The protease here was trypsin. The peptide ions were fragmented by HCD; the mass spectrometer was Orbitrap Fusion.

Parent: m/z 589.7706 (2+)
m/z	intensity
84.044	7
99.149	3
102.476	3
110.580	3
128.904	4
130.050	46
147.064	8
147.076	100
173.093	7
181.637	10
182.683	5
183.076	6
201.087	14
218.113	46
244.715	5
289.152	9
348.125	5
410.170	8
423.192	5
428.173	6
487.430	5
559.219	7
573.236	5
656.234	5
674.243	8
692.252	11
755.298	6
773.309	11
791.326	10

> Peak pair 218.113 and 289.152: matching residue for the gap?
Gap 71.039: alanine (A), residue mass 71.037.

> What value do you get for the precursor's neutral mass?
First m/z − 1.00728, then × 2: 1177.527 Da.

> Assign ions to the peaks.
y1 +Q 147.076, y2 +A 218.113, y3 +A 289.152, b2 +EA 201.087, b7 692.252, b8 +V 791.326, y1-NH3 130.050, b2-H2O 183.076, b5-H2O 428.173, b6-H2O 559.219, b7-H2O 674.243, b8-H2O 773.309, a2 173.093, immonium E-H2O 84.044

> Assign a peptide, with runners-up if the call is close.
EAGSTMDVVAAQ
How sure: 99%
Alternative assignments: n/a

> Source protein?
Triosephosphate isomerase, cytosolic (CTIMC, P48491), residues 136 to 147.

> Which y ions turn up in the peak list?
y1, y2 and y3.

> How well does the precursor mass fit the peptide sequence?
Against the calculated m/z of 589.7715, the error is -1.6 ppm.